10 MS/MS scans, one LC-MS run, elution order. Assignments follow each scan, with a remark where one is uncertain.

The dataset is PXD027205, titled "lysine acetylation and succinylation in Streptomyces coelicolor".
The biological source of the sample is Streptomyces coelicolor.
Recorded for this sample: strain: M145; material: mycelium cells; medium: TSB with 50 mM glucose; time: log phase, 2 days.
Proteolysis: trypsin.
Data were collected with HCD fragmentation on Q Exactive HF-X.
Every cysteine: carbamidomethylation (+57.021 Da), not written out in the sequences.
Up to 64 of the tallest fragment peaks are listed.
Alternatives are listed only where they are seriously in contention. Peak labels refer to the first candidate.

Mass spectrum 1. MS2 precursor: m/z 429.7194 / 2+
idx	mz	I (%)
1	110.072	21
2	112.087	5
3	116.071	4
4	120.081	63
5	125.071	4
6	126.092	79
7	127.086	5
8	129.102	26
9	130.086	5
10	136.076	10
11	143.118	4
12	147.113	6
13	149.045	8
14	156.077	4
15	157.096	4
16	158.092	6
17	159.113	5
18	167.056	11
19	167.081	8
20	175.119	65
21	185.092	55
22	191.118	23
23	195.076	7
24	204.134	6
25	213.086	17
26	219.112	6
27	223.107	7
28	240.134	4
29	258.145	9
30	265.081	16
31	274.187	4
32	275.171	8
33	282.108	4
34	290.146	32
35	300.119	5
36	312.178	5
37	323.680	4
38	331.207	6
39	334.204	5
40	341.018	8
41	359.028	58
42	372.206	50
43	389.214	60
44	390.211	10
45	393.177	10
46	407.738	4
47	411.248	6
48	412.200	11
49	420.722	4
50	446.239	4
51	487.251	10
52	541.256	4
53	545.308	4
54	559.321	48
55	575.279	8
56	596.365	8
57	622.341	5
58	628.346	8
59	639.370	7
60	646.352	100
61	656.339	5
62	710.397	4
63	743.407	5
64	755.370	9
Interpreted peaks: 175.119 (y1 +R), 290.146 (y2 +D), 389.214 (y3 +V), 559.321 (y4 +K(ac)), 646.352 (y5 +S), 323.680 (y5 2+), 743.407 (y6 +P), 372.206 (y6 2+), 213.086 (b2 +DP), 300.119 (b3 +S), 158.092 (y1-NH3), 628.346 (y5-H2O), 195.076 (b2-H2O), 282.108 (b3-H2O), 185.092 (a2), 240.134 (int. SK(ac)-H2O), 258.145 (int. SK(ac)), 112.087 (imm(R-NH3)), 126.092 (imm(K(ac)-NH3)), 143.118 (imm(K(ac)))
Peptide call: DPSK(ac)VDR, 95%
Calculated mass: 857.4243 Da
Precursor error: -0.1 ppm
From protein: S-adenosylmethionine synthase (metK, Q9L0Y3)
Neutral mass: 857.424 Da

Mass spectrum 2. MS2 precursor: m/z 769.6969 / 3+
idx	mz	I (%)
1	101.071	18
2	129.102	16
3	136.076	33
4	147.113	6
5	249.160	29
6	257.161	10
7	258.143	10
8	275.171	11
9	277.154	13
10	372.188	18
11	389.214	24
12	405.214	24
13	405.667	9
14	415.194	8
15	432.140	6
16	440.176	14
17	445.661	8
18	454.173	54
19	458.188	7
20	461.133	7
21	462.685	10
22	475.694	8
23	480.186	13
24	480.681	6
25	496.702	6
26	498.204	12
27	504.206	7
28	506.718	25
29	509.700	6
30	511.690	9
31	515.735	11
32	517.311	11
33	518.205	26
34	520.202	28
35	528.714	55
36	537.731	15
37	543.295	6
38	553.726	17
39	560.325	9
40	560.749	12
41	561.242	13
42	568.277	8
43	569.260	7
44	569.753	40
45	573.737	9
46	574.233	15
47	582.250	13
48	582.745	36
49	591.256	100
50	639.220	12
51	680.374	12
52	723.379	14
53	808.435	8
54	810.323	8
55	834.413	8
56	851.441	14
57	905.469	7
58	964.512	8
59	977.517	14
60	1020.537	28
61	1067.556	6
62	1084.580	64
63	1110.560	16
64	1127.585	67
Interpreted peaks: -
Peptide call: unknown
Neutral mass: 2306.069 Da

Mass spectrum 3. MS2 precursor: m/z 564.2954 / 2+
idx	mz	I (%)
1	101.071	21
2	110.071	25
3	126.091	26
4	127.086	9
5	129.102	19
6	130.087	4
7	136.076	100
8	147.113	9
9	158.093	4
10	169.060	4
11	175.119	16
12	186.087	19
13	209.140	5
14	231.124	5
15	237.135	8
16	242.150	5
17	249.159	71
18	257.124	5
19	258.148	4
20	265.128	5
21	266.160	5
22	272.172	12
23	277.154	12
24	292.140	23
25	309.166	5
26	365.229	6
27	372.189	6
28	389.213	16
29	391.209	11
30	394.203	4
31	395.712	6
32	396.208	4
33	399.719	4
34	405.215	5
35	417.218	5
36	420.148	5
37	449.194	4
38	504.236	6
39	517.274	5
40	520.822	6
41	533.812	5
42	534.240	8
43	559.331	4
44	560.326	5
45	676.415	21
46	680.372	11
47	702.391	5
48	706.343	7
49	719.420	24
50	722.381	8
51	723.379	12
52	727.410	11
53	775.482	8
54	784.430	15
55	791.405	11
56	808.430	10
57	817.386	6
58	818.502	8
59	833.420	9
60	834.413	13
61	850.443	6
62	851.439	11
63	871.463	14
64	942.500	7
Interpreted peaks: 175.119 (y1 +R), 517.274 (y5), 727.410 (y7 +PL), 784.430 (y8 +G), 871.463 (y9 +S), 942.500 (y10 +A), 186.087 (b2 +AN), 257.124 (b3 +A), 169.060 (b2-NH3), 158.093 (a2)
Peptide call: ANASGPLAEAAR, 90%
Calculated mass: 1126.5731 Da
Precursor error: +2.8 ppm
From protein: Secreted protein (SCO3607, Q9XAJ5)
Neutral mass: 1126.576 Da

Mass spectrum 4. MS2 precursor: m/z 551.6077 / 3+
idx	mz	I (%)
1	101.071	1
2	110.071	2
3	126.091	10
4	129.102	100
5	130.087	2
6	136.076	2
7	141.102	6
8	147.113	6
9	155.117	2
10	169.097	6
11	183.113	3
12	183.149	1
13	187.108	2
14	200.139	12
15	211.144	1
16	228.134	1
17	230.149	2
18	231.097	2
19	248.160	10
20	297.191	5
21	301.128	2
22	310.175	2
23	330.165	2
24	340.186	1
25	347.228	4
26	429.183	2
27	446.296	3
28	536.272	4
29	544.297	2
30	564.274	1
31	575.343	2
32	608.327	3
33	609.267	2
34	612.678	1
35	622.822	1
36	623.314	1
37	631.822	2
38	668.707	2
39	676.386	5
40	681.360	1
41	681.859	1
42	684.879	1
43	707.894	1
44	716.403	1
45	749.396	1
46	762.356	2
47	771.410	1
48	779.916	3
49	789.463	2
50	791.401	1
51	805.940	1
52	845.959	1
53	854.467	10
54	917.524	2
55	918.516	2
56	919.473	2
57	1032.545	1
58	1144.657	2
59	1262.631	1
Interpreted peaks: 147.113 (y1 +K), 310.175 (y2 +Y), 536.272 (y4 +PE), 301.128 (b2 +YH), 429.183 (b3 +Q), 762.356 (b5 +YK(ac)), 129.102 (y1-H2O), 130.087 (y1-NH3), 101.071 (imm(Q)), 110.071 (imm(H)), 126.091 (imm(K(ac)-NH3)), 136.076 (imm(Y))
Peptide call: YHQYK(ac)INQPEYK, 85% / something else, 15%
Calculated mass: 1651.7995 Da
Precursor error: +1.1 ppm
From protein: Secreted protein (SCO2837, Q9RDB4)
Neutral mass: 1651.801 Da

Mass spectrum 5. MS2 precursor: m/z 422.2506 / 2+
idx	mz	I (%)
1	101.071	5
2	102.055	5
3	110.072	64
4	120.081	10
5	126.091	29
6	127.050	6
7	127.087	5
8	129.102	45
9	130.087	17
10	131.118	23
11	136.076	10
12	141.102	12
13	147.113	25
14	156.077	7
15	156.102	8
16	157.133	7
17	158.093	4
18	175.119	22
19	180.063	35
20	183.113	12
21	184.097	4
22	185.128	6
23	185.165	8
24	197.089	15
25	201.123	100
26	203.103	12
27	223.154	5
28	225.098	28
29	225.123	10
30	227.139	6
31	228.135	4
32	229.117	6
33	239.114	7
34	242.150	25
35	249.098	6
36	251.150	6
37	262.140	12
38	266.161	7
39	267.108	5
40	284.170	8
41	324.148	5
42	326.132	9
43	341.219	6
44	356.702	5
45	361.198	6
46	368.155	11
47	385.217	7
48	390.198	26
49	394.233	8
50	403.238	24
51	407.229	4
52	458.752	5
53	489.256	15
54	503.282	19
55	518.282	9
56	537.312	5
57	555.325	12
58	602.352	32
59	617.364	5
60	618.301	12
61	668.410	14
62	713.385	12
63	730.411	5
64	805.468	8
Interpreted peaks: 147.113 (y1 +K), 262.140 (y2 +D), 390.198 (y4 +GA), 503.282 (y5 +I), 602.352 (y6 +V), 730.411 (y7 +Q), 242.150 (b2 +LQ), 341.219 (b3 +V), 129.102 (y1-H2O), 130.087 (y1-NH3), 713.385 (y7-NH3), 356.702 (y7-H2O 2+), 225.123 (b2-NH3), 101.071 (imm(Q))
Peptide call: LQVIGADK, 95%
Calculated mass: 842.4862 Da
Precursor error: +0.6 ppm
From protein: DNA-directed RNA polymerase subunit beta (rpoB, Q9L0L0)
Neutral mass: 842.487 Da

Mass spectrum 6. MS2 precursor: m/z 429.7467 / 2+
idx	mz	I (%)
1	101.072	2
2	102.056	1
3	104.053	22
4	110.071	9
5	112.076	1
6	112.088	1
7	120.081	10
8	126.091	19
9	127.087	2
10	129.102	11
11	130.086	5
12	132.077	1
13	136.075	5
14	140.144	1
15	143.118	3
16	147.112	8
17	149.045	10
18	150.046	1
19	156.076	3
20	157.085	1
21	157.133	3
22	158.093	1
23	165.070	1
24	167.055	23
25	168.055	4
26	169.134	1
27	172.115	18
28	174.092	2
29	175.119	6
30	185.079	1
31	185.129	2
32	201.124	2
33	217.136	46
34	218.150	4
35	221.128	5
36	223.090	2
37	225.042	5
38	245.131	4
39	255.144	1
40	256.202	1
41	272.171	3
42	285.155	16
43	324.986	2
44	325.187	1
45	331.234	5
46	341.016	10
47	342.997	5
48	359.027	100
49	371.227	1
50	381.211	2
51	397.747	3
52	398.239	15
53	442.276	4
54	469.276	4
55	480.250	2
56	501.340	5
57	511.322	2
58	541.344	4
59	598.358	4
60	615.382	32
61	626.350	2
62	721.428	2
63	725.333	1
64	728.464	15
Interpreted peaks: 175.119 (y1 +R), 272.171 (y2 +P), 442.276 (y4 +GI), 541.344 (y5 +V), 158.093 (y1-NH3), 255.144 (y2-NH3), 285.155 (b5-H2O 2+), 397.747 (prec-CH4SO 2+), 104.053 (imm(M)), 112.088 (imm(R-NH3)), 126.091 (imm(K(ac)-NH3)), 143.118 (imm(K(ac)))
Peptide call: M(ox)K(ac)VGIPR, 65% / something else, 35%
Neutral mass: 857.479 Da

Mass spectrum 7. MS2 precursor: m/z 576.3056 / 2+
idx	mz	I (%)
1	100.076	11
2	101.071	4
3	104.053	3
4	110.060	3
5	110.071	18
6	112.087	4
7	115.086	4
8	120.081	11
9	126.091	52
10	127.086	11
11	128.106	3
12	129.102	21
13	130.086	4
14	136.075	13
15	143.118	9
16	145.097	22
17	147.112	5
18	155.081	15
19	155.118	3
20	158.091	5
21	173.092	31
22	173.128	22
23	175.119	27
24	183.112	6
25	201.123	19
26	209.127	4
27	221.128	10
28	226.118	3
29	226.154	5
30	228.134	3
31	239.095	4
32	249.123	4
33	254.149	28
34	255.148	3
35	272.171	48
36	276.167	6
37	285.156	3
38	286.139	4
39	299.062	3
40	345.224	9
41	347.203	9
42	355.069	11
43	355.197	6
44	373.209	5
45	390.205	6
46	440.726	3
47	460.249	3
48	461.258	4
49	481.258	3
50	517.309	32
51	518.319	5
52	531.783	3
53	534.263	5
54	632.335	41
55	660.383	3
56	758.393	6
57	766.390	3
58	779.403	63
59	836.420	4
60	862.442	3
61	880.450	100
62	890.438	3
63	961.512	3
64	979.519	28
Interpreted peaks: 175.119 (y1 +R), 276.167 (y2 +T), 347.203 (y3 +A), 517.309 (y4 +K(ac)), 632.335 (y5 +D), 779.403 (y6 +F), 390.205 (y6 2+), 880.450 (y7 +T), 440.726 (y7 2+), 979.519 (y8 +V), 173.092 (b2 +AT), 373.209 (b4 +VT), 158.091 (y1-NH3), 862.442 (y7-H2O), 961.512 (y8-H2O), 481.258 (y8-H2O 2+), 531.783 (y9-H2O 2+), 155.081 (b2-H2O), 254.149 (b3-H2O), 355.197 (b4-H2O), 145.097 (a2), 173.128 (int. TV-CO), 183.112 (int. TV-H2O), 201.123 (int. TV), 221.128 (int. TF-CO), 249.123 (int. TF), 286.139 (int. DK(ac)), 112.087 (imm(R-NH3)), 120.081 (imm(F)), 126.091 (imm(K(ac)-NH3)), 143.118 (imm(K(ac)))
Peptide call: ATVTFDK(ac)ATR, 99%
Calculated mass: 1150.5982 Da
Precursor error: -1.4 ppm
From protein: Diacetylchitobiose uptake system ATP-binding protein MsiK (msiK, Q9L0Q1)
Neutral mass: 1150.597 Da

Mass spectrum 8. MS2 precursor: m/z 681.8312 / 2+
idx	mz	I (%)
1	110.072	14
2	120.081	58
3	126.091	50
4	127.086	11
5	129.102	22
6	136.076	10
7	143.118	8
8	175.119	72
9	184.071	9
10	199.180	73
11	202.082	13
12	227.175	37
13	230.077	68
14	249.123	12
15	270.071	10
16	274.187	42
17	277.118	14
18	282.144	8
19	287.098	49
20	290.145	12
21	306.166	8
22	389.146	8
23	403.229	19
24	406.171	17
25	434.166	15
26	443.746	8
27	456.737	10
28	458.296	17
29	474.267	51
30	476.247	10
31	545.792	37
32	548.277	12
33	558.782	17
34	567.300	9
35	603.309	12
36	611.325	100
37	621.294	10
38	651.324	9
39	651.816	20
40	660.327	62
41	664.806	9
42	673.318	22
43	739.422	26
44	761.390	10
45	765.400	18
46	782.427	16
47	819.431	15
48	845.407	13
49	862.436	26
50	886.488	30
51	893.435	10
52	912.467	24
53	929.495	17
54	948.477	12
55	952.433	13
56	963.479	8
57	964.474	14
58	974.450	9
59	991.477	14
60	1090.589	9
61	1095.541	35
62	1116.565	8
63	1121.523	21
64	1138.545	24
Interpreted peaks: -
Peptide call: unassigned
Neutral mass: 1361.648 Da

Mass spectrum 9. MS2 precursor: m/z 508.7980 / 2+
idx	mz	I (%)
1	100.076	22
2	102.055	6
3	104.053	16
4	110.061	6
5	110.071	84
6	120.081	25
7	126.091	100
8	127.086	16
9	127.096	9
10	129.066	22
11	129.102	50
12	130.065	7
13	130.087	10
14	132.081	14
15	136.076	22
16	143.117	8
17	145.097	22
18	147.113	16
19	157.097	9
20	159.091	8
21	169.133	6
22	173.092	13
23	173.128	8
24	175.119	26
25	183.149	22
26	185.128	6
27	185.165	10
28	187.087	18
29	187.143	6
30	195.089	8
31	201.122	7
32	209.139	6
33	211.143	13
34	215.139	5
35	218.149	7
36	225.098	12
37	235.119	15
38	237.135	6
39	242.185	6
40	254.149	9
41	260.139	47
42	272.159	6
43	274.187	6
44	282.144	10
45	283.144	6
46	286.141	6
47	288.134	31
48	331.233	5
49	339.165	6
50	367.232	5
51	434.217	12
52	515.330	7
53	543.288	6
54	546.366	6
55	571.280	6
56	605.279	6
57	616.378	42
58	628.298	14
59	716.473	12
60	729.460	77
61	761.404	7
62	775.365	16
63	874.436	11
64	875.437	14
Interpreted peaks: 175.119 (y1 +R), 274.187 (y2 +V), 515.330 (y4 +K(ac)A), 616.378 (y5 +T), 729.460 (y6 +I), 288.134 (b2 +TW), 260.139 (a2), 126.091 (imm(K(ac)-NH3)), 143.117 (imm(K(ac))), 159.091 (imm(W)), 127.096 (imm(K(ac)-NH3) M+1)
Peptide call: TWITK(ac)AVR, 85% / something else, 15%
Calculated mass: 1015.5815 Da
Precursor error: -0.0 ppm
From protein: NYN domain-containing protein (SCO2062, Q9S2S7)
Neutral mass: 1015.581 Da

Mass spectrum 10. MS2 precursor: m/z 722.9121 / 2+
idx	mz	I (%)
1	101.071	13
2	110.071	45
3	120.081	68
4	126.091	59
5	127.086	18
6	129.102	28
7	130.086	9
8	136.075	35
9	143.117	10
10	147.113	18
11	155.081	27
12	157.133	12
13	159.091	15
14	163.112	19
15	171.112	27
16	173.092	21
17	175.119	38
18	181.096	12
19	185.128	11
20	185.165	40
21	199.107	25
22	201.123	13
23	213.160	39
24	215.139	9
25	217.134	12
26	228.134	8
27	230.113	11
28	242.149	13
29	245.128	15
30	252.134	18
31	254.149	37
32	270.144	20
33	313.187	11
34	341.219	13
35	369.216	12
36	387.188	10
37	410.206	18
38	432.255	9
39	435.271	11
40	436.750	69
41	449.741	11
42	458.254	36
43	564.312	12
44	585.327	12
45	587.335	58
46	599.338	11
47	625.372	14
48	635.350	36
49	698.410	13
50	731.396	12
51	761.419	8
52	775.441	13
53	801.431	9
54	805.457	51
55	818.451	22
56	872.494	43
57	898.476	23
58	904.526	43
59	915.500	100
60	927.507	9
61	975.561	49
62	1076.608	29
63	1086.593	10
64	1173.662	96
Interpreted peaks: 175.119 (y1 +R), 435.271 (y3 +FI), 564.312 (y4 +E), 635.350 (y5 +A), 805.457 (y6 +K(ac)), 904.526 (y7 +V), 975.561 (y8 +A), 1076.608 (y9 +T), 1173.662 (y10 +P), 587.335 (y10 2+), 173.092 (b2 +AT), 369.216 (b4 +VP), 155.081 (b2-H2O), 254.149 (b3-H2O), 432.255 (b9-H2O 2+), 341.219 (a4), 252.134 (int. PTA-H2O), 270.144 (int. PTA), 120.081 (imm(F)), 126.091 (imm(K(ac)-NH3)), 143.117 (imm(K(ac)))
Peptide call: ATVPTAVK(ac)AEFIR, 99%
Calculated mass: 1443.8086 Da
Precursor error: +0.7 ppm
From protein: Hydroxymethylglutaryl-CoA lyase (hmgL, Q9L075)
Neutral mass: 1443.810 Da